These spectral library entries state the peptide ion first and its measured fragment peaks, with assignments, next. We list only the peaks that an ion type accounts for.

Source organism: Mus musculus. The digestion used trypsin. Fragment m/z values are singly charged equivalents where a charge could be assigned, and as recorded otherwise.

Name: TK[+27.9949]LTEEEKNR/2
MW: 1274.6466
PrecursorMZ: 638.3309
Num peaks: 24
175.12 7 y1
187.14 4 int(LT-CO)
215.14 6 int(LT)
230.15 3 a2
240.13 4 b2-H2O
258.15 79 b2
289.16 5 y2
353.22 2 b3-H2O
371.23 15 b3
417.26 8 y3
454.27 2 b4-H2O
472.28 2 b4
500.75 2 y8-H2O++
546.30 11 y4
675.34 20 y5
786.37 3 y6-H2O
804.39 25 y6
887.42 9 y7-H2O
905.43 81 y7
1000.51 4 y8-H2O
1001.50 7 y8-NH3
1018.52 100 y8
1156.60 3 y9-H2O
1174.61 13 y9
Confidence: 0.85

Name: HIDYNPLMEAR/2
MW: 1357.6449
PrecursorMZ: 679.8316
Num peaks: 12
110.07 81 immonium H
136.08 26 immonium Y
175.12 24 y1
223.16 67 a2
246.15 10 y2
251.15 36 b2
348.17 10 b3-H2O
716.38 22 y6
830.42 14 y7
993.48 32 y8
1108.51 100 y9
1221.59 36 y10
Confidence: 0.99